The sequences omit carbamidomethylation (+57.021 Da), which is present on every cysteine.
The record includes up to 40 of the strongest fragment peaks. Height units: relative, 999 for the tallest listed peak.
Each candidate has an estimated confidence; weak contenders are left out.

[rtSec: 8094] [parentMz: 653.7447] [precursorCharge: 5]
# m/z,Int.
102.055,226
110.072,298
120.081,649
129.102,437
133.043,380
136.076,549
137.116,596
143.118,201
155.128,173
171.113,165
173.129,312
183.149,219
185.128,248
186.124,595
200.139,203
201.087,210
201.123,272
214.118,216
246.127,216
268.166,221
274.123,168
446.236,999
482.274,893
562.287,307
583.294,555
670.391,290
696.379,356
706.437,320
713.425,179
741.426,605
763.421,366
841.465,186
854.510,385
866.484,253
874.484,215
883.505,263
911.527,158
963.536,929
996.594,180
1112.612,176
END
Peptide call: ASLRELALGSNKLGDVGM[+15.9949]AELCPGLLHPSSR [highly likely]
Mods: oxidation on M18; Monoisotopic mass: 3263.6755 Da; Matched intensity: 66%; From protein: Ribonuclease inhibitor (RNH1, P13489)
Peak annotations: imm(E) at 102.055, imm(H) at 110.072, imm(C(cam)) at 133.043, int(LG-28) at 143.118, int(LG) at 171.113, int(SL-28) at 173.129, int(LA) at 185.128, int(AE) at 201.087, int(SL) at 201.123, int(LC-28) at 246.127, int(PGL) at 268.166, int(LC) at 274.123, y4 at 446.236, y9^2 at 482.274, y10^2 at 562.287, y5 at 583.294, b6 at 670.391, y6 at 696.379, b7 at 741.426, b15^2 at 763.421, b17^2 at 841.465, b8 at 854.510, y8 at 866.484, b9 at 911.527, y9 at 963.536, b11 at 1112.612

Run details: Sample origin: Homo sapiens. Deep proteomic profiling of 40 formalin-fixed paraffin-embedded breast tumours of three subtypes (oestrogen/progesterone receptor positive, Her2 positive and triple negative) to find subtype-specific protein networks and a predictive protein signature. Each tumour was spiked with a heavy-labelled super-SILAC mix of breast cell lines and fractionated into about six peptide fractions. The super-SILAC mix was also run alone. Sample details: material: breast tumour tissue (FFPE) spiked with super-SILAC mix. Protein cleavage by trypsin. The experiment used HCD for fragmentation.